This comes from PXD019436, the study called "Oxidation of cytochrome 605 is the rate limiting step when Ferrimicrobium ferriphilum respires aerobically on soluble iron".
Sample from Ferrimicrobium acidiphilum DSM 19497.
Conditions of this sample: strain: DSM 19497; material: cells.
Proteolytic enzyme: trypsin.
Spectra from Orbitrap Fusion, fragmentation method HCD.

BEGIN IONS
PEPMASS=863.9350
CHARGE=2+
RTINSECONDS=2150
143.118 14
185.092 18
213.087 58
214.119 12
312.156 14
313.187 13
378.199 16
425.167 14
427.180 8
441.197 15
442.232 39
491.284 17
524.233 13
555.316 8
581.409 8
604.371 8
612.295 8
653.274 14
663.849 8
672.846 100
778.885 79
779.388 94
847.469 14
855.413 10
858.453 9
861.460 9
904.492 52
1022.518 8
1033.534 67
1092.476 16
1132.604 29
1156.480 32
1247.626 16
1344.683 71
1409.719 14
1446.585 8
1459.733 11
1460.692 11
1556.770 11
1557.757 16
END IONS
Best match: AVPDPDVEGGWILSGSK 99%
Modified residues: none; Molecular formula: C77H119N19O26; Precursor error: -1.1 ppm; Explained intensity: 73%; Bonds covered: 10 of 16; Organism: Ferrimicrobium acidiphilum; Neutral mass: 1725.855 Da; Order taken from the database: A1-V2, P3-D4, G10-W11, S14-K17
Peak labels:
  378.199 y4+
  491.284 y5+
  604.371 y6+
  847.469 y8+
  904.492 y9+
  1033.534 y10+
  1132.604 y11+
  1247.626 y12+
  1344.683 y13+
  672.846 y13++
  1556.770 y15+
  778.885 y15++
  143.118 a2+
  185.092 internal PD-CO
  213.087 internal PD
  312.156 internal VPD
  425.167 internal PDPD
  441.197 internal PDVE
  524.233 internal PDPDV
  779.388 y15++ iso1